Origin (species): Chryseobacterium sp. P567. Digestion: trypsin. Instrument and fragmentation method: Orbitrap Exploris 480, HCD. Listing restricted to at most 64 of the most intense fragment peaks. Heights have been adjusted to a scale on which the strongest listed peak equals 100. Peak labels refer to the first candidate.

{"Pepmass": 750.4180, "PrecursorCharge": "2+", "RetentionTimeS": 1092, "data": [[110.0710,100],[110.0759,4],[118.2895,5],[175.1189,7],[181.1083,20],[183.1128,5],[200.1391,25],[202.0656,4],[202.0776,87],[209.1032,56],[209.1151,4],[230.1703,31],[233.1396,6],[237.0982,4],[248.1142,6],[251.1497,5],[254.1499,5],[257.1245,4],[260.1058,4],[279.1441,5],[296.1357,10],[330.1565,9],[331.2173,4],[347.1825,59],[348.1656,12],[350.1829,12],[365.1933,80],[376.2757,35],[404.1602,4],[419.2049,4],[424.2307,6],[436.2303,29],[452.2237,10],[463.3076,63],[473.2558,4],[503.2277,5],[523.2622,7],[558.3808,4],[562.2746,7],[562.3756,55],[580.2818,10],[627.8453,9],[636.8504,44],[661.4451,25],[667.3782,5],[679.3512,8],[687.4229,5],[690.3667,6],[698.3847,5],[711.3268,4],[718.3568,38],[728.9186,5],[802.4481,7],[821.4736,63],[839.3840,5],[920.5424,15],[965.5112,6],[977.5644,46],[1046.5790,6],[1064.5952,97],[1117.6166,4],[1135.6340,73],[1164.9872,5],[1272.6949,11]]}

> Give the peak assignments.
y1 376.2757, y2 463.3076, y3 562.3756, y4 661.4451, y5 821.4736, y6 920.5424, y7 977.5644, y8 1064.5952, y9 1135.6340, y10 1272.6949, y10^2 636.8504, b3 365.1933, b4 436.2303, b5 523.2622, b6 580.2818, b7 679.3512, b8 839.3840, y8-H2O 1046.5790, y9-H2O 1117.6166, y10-H2O^2 627.8453, b3-H2O 347.1825, b3-NH3 348.1656, b4-NH3 419.2049, b6-H2O 562.2746, a2 200.1391, HA-CO internal 181.1083, HA internal 209.1032, IH internal 251.1497, VC[+57.0215] internal 260.1058, HAS internal 296.1357, SGVC[+57.0215] internal 404.1602, Imm-H 110.0710, intact tag 230.1703

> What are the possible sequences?
NIHASGVC[+57.0215]VVSK[+229.1629] (0.90)

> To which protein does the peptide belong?
Gfo/Idh/MocA family oxidoreductase (EG352_06145, A0A1Z3W1Z0, Chryseobacterium indologenes), residues 178 to 189 (other genes whose proteins hold it: 4).